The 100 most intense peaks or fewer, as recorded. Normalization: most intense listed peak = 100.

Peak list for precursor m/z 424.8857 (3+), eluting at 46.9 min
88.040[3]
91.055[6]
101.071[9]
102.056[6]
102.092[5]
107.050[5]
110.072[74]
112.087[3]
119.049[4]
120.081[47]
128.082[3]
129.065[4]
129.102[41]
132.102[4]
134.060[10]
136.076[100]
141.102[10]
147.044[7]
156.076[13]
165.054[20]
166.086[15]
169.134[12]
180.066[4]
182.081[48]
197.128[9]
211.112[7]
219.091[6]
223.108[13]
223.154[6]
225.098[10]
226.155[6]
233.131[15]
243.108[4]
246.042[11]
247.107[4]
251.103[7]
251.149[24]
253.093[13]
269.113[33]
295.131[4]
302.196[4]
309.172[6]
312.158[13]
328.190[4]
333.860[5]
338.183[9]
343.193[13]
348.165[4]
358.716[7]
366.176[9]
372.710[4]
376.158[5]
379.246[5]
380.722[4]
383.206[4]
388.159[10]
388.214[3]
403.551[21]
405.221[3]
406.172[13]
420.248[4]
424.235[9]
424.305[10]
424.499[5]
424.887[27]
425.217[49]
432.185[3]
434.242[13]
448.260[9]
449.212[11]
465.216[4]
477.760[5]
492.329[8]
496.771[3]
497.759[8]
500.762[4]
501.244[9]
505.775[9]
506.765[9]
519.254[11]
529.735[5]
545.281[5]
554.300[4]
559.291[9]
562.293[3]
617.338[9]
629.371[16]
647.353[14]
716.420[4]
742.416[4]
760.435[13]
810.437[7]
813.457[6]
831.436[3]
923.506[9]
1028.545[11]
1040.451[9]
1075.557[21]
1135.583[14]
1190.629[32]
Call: M[+15.9949]LDHLKLHSY
Conf.: very strong
Mods: oxidation on M1
Elemental formula: C57H89N15O16S
Error: +1.6 ppm
Explained intensity: 43%
Bond coverage: 8 of 9
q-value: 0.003
Taxon: Homo sapiens
Precursor neutral mass: 1271.635 Da
Residues the ladder does not order: M1-L2
Identified fragments:
* 88.040 = imm. D
* 110.072 = imm. H
* 136.076 = imm. Y
* 182.081 = y1
* 197.128 = b2-CH4SO
* 233.131 = a2
* 251.103 = y2-H2O
* 269.113 = y2
* 312.158 = b3-CH4SO
* 338.183 = internal LHS
* 366.176 = internal LDH
* 376.158 = b3
* 379.246 = internal HLK
* 380.722 = y6^2
* 388.159 = y3-H2O
* 403.551 = prec-CH4SO^3
* 406.172 = y3
* 424.887 = prec^3
* 434.242 = b7^2
* 449.212 = b4-CH4SO
* 492.329 = internal HLKL
* 497.759 = y8-H2O^2
* 501.244 = y4-H2O
* 506.765 = y8^2
* 519.254 = y4
* 554.300 = y9-H2O^2
* 647.353 = y5
* 760.435 = y6

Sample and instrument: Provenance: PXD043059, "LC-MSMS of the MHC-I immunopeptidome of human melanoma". Organism(s): Homo sapiens. Conditions of this sample: extract: MHC class I immunoprecipitated peptides. The analysis was done without digesting the sample with a protease. Note that the instrument was orbitrap.